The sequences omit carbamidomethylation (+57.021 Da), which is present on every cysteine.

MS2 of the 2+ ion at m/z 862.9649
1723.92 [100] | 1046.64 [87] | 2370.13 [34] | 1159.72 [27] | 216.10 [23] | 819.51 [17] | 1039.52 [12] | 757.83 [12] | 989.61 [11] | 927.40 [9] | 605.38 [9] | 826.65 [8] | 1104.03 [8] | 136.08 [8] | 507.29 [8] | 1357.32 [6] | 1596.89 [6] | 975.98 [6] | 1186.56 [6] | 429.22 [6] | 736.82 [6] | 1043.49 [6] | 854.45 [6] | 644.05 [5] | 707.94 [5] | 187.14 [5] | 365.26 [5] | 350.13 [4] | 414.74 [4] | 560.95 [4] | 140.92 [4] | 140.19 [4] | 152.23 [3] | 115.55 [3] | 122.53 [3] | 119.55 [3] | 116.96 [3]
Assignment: FSDSEIGGITIAHVIR(+10)
Estimated probability: 90%
Modified residues: a heavy SILAC label on R16; Molecular formula: C70[13C]6H123N17[15N]4O24; Precursor mass error: +1.2 ppm; Bond coverage: 6 of 15; Protein: Signal transducer and activator of transcription 6 (STAT6, P42226); Organism: Homo sapiens; Neutral mass: 1723.915 Da; Order not shown by the fragments: F1-D3, S4-E5, G8-I9, T10-I11, A12-R16
Marked peaks:
1046.64: y10
1159.72: y11
819.51: y7
989.61: y9
605.38: y5
854.45: precursor-NH3++
350.13: b3

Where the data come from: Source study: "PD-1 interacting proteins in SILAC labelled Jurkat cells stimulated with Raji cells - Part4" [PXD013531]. Species: Homo sapiens. Jurkat-PD-1-OST cells mixed with SILAC heavy (Lys8/Arg10) Raji cells plus SEE, lysed in n-dodecyl-β-maltoside, Strep-Tactin affinity purification, trypsin digestion; Orbitrap Fusion Lumos HCD data-dependent acquisition. The sample: strain: Jurkat T cells with heavy-labelled Raji B cells; material: PD-1-OST affinity-purified complexes from cell lysate; extract: Strep-Tactin affinity purification. Peptides were produced with trypsin as the protease. MS instrument: Orbitrap Fusion Lumos. Fragment m/z values are singly charged equivalents where a charge could be assigned, and as recorded otherwise.